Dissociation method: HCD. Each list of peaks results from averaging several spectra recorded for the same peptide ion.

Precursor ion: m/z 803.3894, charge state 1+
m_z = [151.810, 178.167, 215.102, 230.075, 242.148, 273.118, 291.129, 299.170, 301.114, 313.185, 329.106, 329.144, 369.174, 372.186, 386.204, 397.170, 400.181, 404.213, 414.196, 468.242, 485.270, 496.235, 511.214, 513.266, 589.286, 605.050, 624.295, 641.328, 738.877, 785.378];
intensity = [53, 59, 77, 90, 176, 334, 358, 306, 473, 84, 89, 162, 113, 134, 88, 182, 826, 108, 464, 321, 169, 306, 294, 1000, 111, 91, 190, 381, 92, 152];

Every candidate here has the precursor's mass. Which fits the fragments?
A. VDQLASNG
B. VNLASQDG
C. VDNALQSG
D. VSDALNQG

C, namely VDNALQSG. Count of matched b and y ions: 2 for A, 1 for B, 7 for C and 0 for D.

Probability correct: 99%
Explained peaks: b2 = 215.102 | int(DN) = 230.075 | int(LQ) = 242.148 | y3-H2O = 273.118 | y3 = 291.129 | int(NAL) = 299.170 | int(DNA) = 301.114 | int(ALQ) = 313.185 | b3 = 329.144 | a4 = 372.186 | y4-H2O = 386.204 | b4 = 400.181 | y4 = 404.213 | int(DNAL) = 414.196 | a5 = 485.270 | b5-NH3 = 496.235 | b5 = 513.266 | b6-NH3 = 624.295 | b6 = 641.328 | precursor-H2O = 785.378